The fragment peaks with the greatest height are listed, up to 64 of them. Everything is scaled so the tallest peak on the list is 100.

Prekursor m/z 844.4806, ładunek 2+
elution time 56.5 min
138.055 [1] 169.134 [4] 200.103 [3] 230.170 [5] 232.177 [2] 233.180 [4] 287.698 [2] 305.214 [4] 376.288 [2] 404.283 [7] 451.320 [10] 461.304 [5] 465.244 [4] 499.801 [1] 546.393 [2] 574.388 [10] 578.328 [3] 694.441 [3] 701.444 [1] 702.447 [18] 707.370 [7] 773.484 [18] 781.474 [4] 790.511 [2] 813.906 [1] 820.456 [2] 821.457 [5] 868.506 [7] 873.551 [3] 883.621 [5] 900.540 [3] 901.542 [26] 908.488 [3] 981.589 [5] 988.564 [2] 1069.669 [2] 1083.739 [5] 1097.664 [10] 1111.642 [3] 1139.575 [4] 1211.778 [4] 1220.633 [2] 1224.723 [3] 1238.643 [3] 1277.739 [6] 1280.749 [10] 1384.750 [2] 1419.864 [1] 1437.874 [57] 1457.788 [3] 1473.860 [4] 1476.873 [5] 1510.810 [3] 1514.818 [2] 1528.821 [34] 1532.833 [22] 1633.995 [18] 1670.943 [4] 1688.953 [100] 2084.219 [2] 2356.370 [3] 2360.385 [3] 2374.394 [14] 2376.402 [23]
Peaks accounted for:
- cleaved tag, 305.21
- y1, 451.32
- b1, 465.24
- b2, 578.33
- y4, 694.44
- b3, 707.37
- y5, 781.47
- b4, 820.46
- y6, 868.51
- y7, 981.59
Candidate: [TMTpro]-C[Carbamidomethyl]IELSSGSVK[TMTpro] (high, 90%)
Elemental formula: C60[13C]14H128N14[15N]4O23S
Monoisotopic mass: 1686.9472 Da
Mass error: -0.3 ppm
Explained intensity: 9%
Cleavages seen: 7 of 9
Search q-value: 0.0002
Precursor neutral mass: 1686.947 Da

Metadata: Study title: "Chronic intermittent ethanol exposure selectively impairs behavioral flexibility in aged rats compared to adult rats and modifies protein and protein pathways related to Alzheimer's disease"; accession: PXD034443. Sample organism: Rattus norvegicus. Sample conditions: material: hippocampus; time: aged (70 weeks old at start); tmt mix: ethanol gavage and water gavage rats; fraction: 7. Cleavage enzyme: trypsin. Instrument | Q Exactive HF.